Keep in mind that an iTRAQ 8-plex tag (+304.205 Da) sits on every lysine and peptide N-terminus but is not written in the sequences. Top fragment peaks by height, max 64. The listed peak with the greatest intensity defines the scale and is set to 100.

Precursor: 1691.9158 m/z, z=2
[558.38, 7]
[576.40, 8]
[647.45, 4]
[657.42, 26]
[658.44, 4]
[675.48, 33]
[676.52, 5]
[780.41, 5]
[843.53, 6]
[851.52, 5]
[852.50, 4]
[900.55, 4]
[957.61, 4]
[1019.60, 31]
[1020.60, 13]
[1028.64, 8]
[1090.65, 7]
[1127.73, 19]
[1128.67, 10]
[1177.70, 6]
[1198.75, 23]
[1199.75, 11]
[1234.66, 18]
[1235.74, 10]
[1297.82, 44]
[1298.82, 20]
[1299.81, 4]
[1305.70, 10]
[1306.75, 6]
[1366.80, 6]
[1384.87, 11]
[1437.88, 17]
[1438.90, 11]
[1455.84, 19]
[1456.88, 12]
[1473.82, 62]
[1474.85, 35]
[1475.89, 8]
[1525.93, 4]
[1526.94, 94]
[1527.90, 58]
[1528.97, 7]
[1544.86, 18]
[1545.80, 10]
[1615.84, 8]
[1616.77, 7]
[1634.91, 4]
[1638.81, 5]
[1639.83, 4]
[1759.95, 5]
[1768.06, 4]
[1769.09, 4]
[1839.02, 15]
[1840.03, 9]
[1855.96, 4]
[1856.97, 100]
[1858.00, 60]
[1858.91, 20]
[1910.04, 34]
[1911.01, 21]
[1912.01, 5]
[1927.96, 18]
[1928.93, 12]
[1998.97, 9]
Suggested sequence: LASVPAGGAVAVSAAPGSAAPAAGSAPAAAEEK, probability 99%
Mass error: -5.4 ppm | Share of listed intensity explained: 90% | Cleavages seen: 23 of 32 | Observed mass: 3381.817 Da
Marked peaks:
558.38,b3-H2O+
576.40,b3+
647.45,a4+
657.42,b4-H2O+
675.48,b4+
676.52,b4+ isotope
780.41,y4+
843.53,b6+
851.52,y5+
900.55,b7+
957.61,b8+
1019.60,y7+
1020.60,y7+ isotope
1028.64,b9+
1090.65,y8+
1127.73,b10+
1177.70,y9+
1198.75,b11+
1199.75,b11+ isotope
1234.66,y10+
1235.74,y10+ isotope
1297.82,b12+
1298.82,b12+ isotope
1305.70,y11+
1306.75,y11+ isotope
1366.80,b13-H2O+
1384.87,b13+
1437.88,b14-H2O+
1438.90,b14-H2O+ isotope
1455.84,b14+
1456.88,b14+ isotope
1473.82,y13+
1474.85,y13+ isotope
1526.94,b15+
1527.90,b15+ isotope
1544.86,y14+
1545.80,y14+ isotope
1615.84,y15+
1616.77,y15+ isotope
1759.95,y17+
1768.06,b18+
1769.09,b18+ isotope
1839.02,b19+
1840.03,b19+ isotope
1856.97,y18+
1858.00,y18+ isotope
1910.04,b20+
1927.96,y19+
1928.93,y19+ isotope
1998.97,y20+

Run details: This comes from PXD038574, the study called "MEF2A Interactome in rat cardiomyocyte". Organism: Rattus norvegicus. Conditions of this sample: strain: Sprague Dawley; material: primary neonatal cardiomyocytes; treatment: anti-Flag immunoprecipitation; medium: DMEM/F12 with 10% fetal bovine serum; mixed conditions: 3 Flag-MEF2A transfected and 3 non-transfected control IPs. Digested with trypsin. How were the spectra acquired? On Orbitrap Fusion, using CID. Fragments were measured at unit resolution, so match them within 0.5 m/z.